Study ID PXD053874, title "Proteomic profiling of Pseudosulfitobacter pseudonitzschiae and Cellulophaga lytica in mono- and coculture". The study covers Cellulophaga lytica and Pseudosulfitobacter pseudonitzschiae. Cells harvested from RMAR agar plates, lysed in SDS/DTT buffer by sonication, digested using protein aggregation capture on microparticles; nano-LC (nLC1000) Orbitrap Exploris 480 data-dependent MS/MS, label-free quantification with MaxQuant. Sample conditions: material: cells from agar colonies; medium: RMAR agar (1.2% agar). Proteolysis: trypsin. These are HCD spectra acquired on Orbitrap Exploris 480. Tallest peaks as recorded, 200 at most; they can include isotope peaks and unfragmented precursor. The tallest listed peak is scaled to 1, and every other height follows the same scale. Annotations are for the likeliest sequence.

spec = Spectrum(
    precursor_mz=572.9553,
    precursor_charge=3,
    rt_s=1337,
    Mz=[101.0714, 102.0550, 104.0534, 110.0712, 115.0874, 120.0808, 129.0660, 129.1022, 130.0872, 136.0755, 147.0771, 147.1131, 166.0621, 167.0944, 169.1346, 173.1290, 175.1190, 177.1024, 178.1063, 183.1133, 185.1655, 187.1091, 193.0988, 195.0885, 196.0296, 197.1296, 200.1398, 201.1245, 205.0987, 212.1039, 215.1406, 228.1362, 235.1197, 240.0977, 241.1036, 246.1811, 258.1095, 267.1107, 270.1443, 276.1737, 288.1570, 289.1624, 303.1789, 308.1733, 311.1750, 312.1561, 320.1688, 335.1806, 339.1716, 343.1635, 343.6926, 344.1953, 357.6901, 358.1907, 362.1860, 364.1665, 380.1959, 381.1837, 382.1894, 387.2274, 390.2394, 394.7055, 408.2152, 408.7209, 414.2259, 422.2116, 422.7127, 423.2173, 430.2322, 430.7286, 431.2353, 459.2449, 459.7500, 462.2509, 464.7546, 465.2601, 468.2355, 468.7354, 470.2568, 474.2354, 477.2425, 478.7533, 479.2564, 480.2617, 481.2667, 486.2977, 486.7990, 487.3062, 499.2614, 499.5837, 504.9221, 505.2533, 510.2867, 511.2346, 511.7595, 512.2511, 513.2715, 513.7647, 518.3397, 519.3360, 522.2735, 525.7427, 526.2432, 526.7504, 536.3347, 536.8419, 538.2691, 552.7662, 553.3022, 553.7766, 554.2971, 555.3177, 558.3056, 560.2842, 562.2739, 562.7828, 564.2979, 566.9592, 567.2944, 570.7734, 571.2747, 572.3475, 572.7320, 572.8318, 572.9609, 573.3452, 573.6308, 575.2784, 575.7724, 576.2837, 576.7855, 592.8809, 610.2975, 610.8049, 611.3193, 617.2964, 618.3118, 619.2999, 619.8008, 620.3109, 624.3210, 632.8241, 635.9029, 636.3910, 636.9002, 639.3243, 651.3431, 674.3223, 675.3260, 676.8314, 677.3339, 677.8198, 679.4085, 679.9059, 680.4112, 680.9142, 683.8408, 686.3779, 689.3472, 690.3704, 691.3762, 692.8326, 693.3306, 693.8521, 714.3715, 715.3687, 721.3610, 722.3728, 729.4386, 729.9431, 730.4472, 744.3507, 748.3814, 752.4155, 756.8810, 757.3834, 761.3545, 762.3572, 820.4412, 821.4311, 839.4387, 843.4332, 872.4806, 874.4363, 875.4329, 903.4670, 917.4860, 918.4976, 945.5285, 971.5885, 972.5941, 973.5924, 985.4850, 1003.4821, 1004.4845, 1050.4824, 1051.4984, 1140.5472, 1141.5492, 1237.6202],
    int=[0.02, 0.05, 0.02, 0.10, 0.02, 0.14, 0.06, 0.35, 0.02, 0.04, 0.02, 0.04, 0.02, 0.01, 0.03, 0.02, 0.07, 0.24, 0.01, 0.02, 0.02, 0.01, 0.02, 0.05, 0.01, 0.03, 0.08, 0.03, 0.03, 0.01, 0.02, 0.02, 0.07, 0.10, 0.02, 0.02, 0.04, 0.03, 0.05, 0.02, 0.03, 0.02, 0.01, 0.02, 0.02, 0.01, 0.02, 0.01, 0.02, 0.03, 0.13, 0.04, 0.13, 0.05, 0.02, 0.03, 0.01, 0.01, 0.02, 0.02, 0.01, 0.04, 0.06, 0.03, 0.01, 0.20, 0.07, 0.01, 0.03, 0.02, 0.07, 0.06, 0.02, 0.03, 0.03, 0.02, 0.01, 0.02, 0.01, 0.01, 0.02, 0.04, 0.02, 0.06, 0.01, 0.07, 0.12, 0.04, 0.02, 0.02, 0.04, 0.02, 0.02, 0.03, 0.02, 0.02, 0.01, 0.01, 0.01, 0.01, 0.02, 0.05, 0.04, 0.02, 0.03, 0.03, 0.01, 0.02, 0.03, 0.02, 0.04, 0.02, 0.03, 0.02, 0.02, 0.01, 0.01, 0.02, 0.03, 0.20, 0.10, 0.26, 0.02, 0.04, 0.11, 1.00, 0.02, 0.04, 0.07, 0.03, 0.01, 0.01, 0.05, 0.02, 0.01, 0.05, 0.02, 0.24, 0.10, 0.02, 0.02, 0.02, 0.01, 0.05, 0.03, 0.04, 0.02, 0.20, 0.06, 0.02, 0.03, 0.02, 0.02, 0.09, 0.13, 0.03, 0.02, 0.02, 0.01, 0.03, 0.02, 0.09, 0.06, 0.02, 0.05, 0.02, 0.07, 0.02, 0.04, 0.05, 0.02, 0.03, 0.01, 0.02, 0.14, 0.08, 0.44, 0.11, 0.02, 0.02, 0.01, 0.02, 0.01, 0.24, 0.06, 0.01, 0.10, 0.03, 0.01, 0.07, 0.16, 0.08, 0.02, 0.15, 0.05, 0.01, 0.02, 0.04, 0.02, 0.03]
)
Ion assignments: 101.0714: imm(Q) | 102.0550: imm(E) | 110.0712: imm(H) | 120.0808: imm(F) | 173.1290: LS-CO internal | 175.1190: y1 | 177.1024: a2 | 178.1063: a2 13C | 183.1133: LS-H2O internal | 201.1245: LS internal | 205.0987: b2 | 235.1197: PH internal | 240.0977: EQ-H2O internal | 241.1036: EQ-H2O internal 13C | 258.1095: EQ internal | 267.1107: HE internal | 303.1789: y2 | 357.6901: b6++ | 358.1907: b6++ 13C | 380.1959: HEL internal | 381.1837: y7++ | 382.1894: FPH internal | 422.2116: b7++ | 422.7127: b7++ 13C | 423.2173: b7++ 13C2 | 431.2353: y3 | 462.2509: b4-H2O | 477.2425: PHEL internal | 478.7533: b8++ | 479.2564: b8++ 13C | 480.2617: b4 | 481.2667: b4 13C | 504.9221: y13+++ | 505.2533: y13+++ 13C | 510.2867: KFPH internal | 522.2735: b9++ | 560.2842: y4 | 570.7734: y10++ | 571.2747: y10++ 13C | 610.2975: y11-H2O++ | 610.8049: y11-H2O++ 13C | 617.2964: y5 | 619.2999: y11++ | 619.8008: y11++ 13C | 674.3223: y6 | 675.3260: y6 13C | 686.3779: a6 | 692.8326: y12++ | 693.3306: y12++ 13C | 714.3715: b6 | 715.3687: b6 13C | 756.8810: y13++ | 757.3834: y13++ 13C | 761.3545: y7 | 762.3572: y7 13C | 874.4363: y8 | 875.4329: y8 13C | 1003.4821: y9 | 1004.4845: y9 13C | 1140.5472: y10 | 1141.5492: y10 13C
Call: GFKFPHELSGGEQQR, near certain, 99%
Modifications: none | Error: +3.6 ppm | Explained intensity: 43% | Backbone bonds with an ion: 13 of 14 | Precursor neutral mass: 1715.844 Da